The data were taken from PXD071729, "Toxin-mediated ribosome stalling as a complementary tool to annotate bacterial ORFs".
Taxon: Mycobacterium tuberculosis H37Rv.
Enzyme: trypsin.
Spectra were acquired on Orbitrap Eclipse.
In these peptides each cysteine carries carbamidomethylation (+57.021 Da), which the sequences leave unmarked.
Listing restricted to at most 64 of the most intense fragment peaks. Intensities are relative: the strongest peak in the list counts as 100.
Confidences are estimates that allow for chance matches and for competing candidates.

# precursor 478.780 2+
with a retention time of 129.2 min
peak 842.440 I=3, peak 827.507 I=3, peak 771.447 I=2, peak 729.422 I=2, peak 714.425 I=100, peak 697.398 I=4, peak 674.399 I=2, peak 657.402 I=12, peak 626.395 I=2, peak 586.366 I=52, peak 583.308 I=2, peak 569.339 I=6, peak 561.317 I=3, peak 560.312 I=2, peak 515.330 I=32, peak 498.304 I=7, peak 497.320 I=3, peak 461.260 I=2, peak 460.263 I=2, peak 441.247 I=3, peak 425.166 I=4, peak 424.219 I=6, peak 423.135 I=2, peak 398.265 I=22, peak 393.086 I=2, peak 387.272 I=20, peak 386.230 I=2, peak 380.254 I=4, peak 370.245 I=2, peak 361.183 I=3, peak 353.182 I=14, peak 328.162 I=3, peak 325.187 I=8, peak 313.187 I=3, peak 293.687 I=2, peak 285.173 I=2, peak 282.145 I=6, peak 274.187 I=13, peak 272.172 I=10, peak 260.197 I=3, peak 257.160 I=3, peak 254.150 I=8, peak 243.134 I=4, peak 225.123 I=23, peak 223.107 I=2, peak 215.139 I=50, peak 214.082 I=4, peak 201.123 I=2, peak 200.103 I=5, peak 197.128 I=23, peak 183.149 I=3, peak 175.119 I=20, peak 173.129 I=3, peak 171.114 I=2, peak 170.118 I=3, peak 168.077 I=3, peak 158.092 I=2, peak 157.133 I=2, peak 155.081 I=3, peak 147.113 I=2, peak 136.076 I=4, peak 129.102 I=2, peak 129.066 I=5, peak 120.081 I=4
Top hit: ELGAAQIVR - 99%
Formula: C41H73N13O13; Explained intensity: 73%; Backbone bonds with an ion: 8 of 8; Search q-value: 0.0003; Species: Mycobacterium tuberculosis; Precursor neutral mass: 955.545 Da
Marked peaks:
- 129.066: int(GA)
- 158.092: y1-NH3
- 171.114: int(LG)
- 175.119: y1
- 200.103: int(AQ)
- 215.139: a2
- 225.123: b2-H2O
- 243.134: b2
- 257.160: y2-NH3
- 274.187: y2
- 282.145: b3-H2O
- 285.173: y5-NH3(2+)
- 293.687: y5(2+)
- 313.187: int(AQI)
- 328.162: int(GAAQ)
- 353.182: b4-H2O
- 370.245: y3-NH3
- 387.272: y3
- 424.219: b5-H2O
- 497.320: y4-H2O
- 498.304: y4-NH3
- 515.330: y4
- 569.339: y5-NH3
- 586.366: y5
- 657.402: y6
- 697.398: y7-NH3
- 714.425: y7
- 827.507: y8